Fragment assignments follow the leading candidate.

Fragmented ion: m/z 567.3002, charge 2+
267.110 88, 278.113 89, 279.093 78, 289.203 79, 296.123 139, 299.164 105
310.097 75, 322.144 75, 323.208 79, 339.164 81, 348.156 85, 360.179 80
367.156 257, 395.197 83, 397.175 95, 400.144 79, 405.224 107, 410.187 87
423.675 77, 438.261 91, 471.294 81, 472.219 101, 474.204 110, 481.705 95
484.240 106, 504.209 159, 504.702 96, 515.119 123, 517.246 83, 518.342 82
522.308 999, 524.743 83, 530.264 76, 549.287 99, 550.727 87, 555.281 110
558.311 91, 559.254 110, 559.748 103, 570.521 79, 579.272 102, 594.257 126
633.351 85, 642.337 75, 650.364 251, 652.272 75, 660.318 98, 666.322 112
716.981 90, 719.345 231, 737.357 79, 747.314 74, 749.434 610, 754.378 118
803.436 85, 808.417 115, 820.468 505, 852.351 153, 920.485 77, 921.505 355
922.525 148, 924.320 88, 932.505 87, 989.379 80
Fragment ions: y(4) at 522.308, y(5) +Q at 650.364, y(6) +V at 749.434, y(7) +A at 820.468, y(7)-NH3 at 803.436, b(3)-H2O at 296.123, b(4)-H2O at 367.156
Interpretation: DPTAVQPHLR - 90%
Modifications: none
Formula: C49H80N16O15
Theoretical neutral mass: 1132.5989 Da
Precursor error: -11.5 ppm
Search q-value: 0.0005

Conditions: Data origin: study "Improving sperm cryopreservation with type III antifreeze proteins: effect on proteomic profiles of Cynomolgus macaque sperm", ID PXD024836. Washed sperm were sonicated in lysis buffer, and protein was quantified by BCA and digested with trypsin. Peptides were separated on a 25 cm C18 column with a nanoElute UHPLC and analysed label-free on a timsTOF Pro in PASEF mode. Sample conditions: organism: Macaca fascicularis; material: sperm. Peptides were generated by digestion with trypsin. The instrument used was timsTOF Pro.